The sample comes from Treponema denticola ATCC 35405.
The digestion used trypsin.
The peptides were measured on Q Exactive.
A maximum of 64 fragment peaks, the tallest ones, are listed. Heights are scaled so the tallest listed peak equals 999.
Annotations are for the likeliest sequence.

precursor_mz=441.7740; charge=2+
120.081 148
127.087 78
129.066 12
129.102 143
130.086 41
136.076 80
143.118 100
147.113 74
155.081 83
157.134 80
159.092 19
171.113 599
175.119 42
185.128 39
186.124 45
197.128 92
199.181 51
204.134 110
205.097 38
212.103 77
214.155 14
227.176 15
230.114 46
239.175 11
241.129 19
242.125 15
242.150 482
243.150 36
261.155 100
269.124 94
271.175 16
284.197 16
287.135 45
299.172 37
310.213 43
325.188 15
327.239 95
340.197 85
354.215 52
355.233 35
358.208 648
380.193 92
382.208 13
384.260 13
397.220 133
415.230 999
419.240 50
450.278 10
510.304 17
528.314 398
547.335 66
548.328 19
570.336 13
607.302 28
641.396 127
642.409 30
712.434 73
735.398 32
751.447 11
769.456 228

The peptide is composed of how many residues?
10 amino acid residues.

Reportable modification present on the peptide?
No, none.

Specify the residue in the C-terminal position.
It is lysine (K).

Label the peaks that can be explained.
415.230 = y5, 358.208 = y4, 171.113 = b2, 242.150 = b3, 528.314 = y6, 769.456 = y9, 129.102 = y1-H2O, 641.396 = y7, 204.134 = y2, 143.118 = a2, 261.155 = y3, 327.239 = a4, 269.124 = internal GPGG, 340.197 = y4-H2O, 155.081 = internal GP, 157.134 = internal AL-CO, 127.087 = internal GP-CO, 212.103 = internal GPG, 147.113 = y1, 712.434 = y8, 199.181 = internal LI-CO, 186.124 = y2-H2O, 130.086 = y1-NH3, 185.128 = internal AL, 355.233 = b4, 284.197 = internal LIG, 325.188 = internal IGPG, 227.176 = internal LI, 214.155 = a3, 129.066 = internal GA

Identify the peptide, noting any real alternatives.
IGALIGPGGK - firm, 99%

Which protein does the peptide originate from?
Polyribonucleotide nucleotidyltransferase (pnp, Q73NW1), residues 564 to 573.

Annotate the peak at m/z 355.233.
For m/z 355.233, the assignment is b4: the first 4 residues (IGAL), charge 1+.